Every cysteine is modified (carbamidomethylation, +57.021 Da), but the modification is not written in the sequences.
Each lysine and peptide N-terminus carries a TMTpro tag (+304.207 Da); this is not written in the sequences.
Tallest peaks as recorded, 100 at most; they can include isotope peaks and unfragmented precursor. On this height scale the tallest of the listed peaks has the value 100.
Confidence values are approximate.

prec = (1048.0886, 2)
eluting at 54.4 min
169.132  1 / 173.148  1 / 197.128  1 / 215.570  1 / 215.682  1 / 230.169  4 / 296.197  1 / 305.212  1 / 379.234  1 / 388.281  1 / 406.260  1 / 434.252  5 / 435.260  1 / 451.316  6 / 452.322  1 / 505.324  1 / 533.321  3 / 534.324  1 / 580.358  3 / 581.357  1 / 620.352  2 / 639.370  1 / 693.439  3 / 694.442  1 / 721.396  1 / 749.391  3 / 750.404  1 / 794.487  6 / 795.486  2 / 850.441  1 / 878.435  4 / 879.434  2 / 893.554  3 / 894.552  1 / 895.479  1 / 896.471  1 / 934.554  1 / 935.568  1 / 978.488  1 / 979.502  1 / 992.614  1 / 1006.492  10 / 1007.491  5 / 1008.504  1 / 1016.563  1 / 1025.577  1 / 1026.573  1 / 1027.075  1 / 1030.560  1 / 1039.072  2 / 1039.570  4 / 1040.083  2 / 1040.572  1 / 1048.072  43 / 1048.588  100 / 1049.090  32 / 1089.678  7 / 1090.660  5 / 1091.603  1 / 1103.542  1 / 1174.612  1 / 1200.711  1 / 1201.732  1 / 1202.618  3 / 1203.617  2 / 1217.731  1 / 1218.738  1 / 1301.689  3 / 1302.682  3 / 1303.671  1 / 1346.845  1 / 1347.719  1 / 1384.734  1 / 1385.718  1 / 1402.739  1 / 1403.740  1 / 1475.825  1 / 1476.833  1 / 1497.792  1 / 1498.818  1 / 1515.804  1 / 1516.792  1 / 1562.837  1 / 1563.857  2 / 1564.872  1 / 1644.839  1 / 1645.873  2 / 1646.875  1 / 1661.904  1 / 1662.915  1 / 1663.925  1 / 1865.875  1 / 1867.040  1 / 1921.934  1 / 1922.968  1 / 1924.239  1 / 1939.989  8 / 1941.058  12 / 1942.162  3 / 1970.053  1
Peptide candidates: {"EVSEEQPVVTLEK": "high, 99%"}
Elemental formula: C80[13C]14H157N17[15N]4O31; Monoisotopic mass: 2094.1705 Da; Error: -3.8 ppm; Matched intensity: 31%; Protein: Nuclear autoantigenic sperm protein (NASP, P49321); Residues: 276-288; Precursor neutral mass: 2094.163 Da; Order not fixed by the main ion series: none
Matched peaks: 169.132 internal-PV-CO, 197.128 internal-PV, 305.212 intact tag, 406.260 a1, 434.252 b1, 435.260 b1 isotope, 451.316 y1, 452.322 y1 isotope, 505.324 a2, 533.321 b2, 534.324 b2 isotope, 580.358 y2, 581.357 y2 isotope, 620.352 b3, 639.370 internal-PVVTLE, 693.439 y3, 694.442 y3 isotope, 721.396 a4, 749.391 b4, 794.487 y4, 795.486 y4 isotope, 850.441 a5, 878.435 b5, 879.434 b5 isotope, 893.554 y5, 894.552 y5 isotope, 992.614 y6, 1006.492 b6, 1007.491 b6 isotope, 1039.072 p-H2O²⁺, 1039.570 p-NH3²⁺, 1089.678 y7, 1103.542 b7, 1174.612 a8, 1200.711 y8-NH3, 1202.618 b8, 1203.617 b8 isotope, 1217.731 y8, 1218.738 y8 isotope, 1301.689 b9, 1302.682 b9 isotope, 1384.734 b10-H2O, 1385.718 b10-NH3, 1402.739 b10, 1403.740 b10 isotope, 1475.825 y10, 1476.833 y10 isotope, 1497.792 b11-H2O, 1515.804 b11, 1562.837 y11, 1644.839 b12, 1661.904 y12, 1662.915 y12 isotope, 1663.925 y12 2nd isotope

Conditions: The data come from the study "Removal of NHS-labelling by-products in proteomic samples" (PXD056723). The study's record names Homo sapiens and Bos taurus. Proteins were digested with trypsin. MS instrument: Orbitrap Ascend | fragmentation: HCD.